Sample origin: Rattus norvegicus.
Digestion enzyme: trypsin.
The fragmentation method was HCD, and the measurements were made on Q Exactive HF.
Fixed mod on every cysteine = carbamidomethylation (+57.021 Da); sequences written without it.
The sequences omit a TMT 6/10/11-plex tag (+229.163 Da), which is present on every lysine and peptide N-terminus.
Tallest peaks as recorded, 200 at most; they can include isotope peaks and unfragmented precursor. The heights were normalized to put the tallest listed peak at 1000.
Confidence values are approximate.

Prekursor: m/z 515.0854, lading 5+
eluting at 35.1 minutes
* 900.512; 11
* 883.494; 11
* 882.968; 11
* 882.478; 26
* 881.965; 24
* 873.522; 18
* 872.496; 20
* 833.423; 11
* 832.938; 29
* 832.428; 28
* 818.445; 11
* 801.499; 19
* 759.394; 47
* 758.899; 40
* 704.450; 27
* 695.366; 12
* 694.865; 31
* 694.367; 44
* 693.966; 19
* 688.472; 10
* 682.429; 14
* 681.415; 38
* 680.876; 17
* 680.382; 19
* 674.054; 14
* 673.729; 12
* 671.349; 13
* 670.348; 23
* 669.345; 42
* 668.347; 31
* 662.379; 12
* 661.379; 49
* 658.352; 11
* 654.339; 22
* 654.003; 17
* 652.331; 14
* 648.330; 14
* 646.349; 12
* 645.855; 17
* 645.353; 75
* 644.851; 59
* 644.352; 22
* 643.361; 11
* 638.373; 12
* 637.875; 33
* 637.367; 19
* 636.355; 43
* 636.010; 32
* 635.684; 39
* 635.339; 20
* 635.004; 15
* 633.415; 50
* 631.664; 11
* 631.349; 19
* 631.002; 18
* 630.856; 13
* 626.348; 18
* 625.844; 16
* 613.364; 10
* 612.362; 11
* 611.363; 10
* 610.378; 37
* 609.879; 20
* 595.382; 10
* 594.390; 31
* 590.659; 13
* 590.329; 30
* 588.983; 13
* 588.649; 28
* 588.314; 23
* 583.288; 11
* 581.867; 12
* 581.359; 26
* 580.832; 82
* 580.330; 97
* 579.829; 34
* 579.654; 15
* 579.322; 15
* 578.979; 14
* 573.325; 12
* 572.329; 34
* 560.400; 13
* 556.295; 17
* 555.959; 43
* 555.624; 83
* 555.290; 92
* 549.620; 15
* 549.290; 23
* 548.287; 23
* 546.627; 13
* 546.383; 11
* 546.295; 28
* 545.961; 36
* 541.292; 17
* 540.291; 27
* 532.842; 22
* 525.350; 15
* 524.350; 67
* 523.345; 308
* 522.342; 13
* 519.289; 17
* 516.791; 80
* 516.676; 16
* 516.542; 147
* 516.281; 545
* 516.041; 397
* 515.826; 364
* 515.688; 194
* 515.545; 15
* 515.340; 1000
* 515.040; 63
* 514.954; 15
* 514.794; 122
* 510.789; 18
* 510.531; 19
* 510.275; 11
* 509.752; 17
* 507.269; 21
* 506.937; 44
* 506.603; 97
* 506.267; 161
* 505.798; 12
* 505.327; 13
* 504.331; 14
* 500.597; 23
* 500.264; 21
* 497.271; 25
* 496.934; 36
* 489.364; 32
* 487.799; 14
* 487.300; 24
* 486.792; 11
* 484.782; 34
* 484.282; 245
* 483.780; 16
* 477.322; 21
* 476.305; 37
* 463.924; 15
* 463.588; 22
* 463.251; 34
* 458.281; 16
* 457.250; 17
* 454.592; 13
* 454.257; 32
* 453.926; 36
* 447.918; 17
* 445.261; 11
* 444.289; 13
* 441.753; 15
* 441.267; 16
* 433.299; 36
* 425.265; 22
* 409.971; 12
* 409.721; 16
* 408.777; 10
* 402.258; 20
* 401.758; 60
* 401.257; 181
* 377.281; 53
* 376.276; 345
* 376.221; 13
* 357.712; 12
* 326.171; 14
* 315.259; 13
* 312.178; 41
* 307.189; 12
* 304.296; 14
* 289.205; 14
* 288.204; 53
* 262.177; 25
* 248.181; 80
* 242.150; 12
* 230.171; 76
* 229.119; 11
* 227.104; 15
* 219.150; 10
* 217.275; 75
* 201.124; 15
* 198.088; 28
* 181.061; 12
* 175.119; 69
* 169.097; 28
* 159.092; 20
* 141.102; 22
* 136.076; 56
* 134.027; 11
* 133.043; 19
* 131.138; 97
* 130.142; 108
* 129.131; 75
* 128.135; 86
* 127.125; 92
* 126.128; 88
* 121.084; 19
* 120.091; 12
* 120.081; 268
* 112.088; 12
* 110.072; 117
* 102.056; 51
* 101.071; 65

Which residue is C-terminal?
Residue: lysine (K).

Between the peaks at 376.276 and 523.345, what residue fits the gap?
Measured gap 147.069 versus residue mass 147.068: a match to phenylalanine (F).

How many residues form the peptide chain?
Its length is 19 residues.

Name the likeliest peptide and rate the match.
FVHTSVHGVGHEFVQSAFK (prob. 0.99)

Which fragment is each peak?
376.276 y1+, 523.345 y2+, 262.177 y2++, 594.390 y3+, 681.415 y4+, 476.305 b2+, 307.189 b3++, 357.712 b4++, 900.512 b6+, 519.289 b7++, 625.844 b10++, 694.367 b11++, 463.251 b11+++, 758.899 b12++, 506.267 b12+++, 832.428 b13++, 555.290 b13+++, 881.965 b14++, 588.314 b14+++, 631.002 b15+++, 759.394 y12-NH3++, 441.753 b6-H2O++, 101.071 Imm-Q, 102.056 Imm-E, 110.072 Imm-H, 120.081 Imm-F, 230.171 intact tag, 126.128 reporter, 127.125 reporter, 128.135 reporter, 129.131 reporter, 130.142 reporter, 131.138 reporter, 121.084 Imm-F isotope, 377.281 y1+ isotope, 463.588 b11+++ isotope, 463.924 b11+++ 2nd isotope, 506.603 b12+++ isotope, 506.937 b12+++ 2nd isotope, 507.269 b12+++ 3rd isotope, 524.350 y2+ isotope, 525.350 y2+ 2nd isotope, 555.624 b13+++ isotope, 555.959 b13+++ 2nd isotope, 556.295 b13+++ 3rd isotope, 588.649 b14+++ isotope, 588.983 b14+++ 2nd isotope, 626.348 b10++ isotope, 694.865 b11++ isotope, 695.366 b11++ 2nd isotope

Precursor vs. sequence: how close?
+4.1 ppm, based on a calculated m/z of 515.0833.

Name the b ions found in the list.
b2, b3, b4, b6, b7, b10, b11, b12, b13, b14 and b15.

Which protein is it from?
Phosphoglucomutase 2 (Pgm2, F7FLB2), residues 281 to 299.